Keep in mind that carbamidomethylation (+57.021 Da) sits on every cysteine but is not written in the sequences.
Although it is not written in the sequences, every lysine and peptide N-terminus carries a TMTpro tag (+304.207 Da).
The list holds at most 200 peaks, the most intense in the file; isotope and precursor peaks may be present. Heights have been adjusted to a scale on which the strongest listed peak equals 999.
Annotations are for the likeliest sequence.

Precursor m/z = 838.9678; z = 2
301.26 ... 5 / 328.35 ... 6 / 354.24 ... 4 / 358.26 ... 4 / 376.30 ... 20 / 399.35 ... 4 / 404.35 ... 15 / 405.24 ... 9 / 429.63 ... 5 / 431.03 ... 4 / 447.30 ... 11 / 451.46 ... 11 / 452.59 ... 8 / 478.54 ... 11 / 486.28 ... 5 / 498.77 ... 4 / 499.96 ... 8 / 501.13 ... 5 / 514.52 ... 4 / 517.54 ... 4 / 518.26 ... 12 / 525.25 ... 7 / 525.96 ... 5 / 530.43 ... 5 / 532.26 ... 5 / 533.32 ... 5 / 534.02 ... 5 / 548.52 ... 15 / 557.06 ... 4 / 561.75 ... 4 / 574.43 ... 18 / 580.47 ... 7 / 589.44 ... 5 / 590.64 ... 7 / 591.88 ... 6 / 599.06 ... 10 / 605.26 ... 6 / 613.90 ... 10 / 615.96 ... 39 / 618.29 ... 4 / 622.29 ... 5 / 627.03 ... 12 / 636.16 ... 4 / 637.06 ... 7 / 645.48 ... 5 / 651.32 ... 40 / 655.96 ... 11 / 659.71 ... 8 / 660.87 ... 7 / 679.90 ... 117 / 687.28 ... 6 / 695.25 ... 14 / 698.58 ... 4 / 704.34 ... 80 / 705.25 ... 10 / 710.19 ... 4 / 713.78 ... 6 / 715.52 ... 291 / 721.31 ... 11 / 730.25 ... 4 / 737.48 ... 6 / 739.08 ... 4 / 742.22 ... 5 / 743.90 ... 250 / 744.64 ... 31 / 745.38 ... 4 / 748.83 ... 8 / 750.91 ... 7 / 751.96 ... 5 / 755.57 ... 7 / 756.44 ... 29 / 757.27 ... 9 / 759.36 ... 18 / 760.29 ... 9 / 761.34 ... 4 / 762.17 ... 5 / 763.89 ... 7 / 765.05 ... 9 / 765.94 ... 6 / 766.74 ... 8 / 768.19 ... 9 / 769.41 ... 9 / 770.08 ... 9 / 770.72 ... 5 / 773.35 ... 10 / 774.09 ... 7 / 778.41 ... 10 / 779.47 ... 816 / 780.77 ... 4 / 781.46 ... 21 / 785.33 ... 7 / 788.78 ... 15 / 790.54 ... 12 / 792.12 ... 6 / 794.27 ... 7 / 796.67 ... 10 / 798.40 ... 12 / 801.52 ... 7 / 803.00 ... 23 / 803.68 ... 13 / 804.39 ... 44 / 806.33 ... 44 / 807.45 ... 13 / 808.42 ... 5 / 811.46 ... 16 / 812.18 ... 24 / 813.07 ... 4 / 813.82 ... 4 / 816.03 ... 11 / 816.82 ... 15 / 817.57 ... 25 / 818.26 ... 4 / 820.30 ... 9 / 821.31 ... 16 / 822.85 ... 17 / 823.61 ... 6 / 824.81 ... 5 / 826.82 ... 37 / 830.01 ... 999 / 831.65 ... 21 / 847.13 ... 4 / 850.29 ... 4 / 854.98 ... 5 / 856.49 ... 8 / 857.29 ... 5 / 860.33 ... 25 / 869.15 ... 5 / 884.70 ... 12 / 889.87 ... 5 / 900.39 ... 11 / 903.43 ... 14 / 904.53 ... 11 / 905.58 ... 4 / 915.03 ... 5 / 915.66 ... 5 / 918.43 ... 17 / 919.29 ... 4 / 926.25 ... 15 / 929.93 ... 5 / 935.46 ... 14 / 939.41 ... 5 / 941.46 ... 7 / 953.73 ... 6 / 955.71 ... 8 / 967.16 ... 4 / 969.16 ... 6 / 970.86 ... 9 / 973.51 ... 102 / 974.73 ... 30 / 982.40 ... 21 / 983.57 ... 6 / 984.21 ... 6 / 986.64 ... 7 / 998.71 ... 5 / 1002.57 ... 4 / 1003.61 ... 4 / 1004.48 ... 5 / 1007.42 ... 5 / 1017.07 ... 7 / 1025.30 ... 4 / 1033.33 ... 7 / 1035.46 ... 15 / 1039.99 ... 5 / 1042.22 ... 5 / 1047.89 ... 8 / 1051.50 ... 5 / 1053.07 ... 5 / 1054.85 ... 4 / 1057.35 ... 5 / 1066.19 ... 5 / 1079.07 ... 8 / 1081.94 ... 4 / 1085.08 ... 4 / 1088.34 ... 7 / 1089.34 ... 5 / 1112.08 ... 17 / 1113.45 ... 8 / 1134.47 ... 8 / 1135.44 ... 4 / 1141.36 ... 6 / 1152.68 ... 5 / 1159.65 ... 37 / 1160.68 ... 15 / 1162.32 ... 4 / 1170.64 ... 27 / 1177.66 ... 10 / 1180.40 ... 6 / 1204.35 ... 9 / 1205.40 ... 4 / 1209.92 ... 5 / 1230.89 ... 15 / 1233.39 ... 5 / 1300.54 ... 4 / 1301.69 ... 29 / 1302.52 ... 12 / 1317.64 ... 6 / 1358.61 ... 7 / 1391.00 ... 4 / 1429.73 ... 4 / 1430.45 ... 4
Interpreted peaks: y8 at 704.34, y8 M+1 at 705.25, y9 at 817.57, precursor-H2O++ at 830.01, b7 at 973.51, b8 at 1159.65, b8 M+1 at 1160.68
Candidates, best first: {"AGQVVTIWAAGAGAT": "95%"}
Mods: only the fixed ones | Chemical formula: C69[13C]7H122N18[15N]2O22 | Theoretical neutral mass: 1675.9218 Da | Intensity explained: 28% | Bond coverage: 3 of 14 | Protein: Prelamin-A/C (LMNA, P02545) | Protein's organism: Homo sapiens | Order not fixed by the main ion series: A1-T6, A9-T15

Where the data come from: The sample comes from Homo sapiens. Sample details: material: cultured cells; health: pancreatic ductal adenocarcinoma (KRAS mutant); extract: total peptides (global proteome); multiplexed conditions: SCH772984 1 uM vs vehicle (DMSO), 1 h and 24 h; fraction: 15. Cleaved with trypsin. How were the spectra acquired? On Orbitrap Fusion Lumos, using CID. Expect fragment mass errors of up to 0.5 m/z.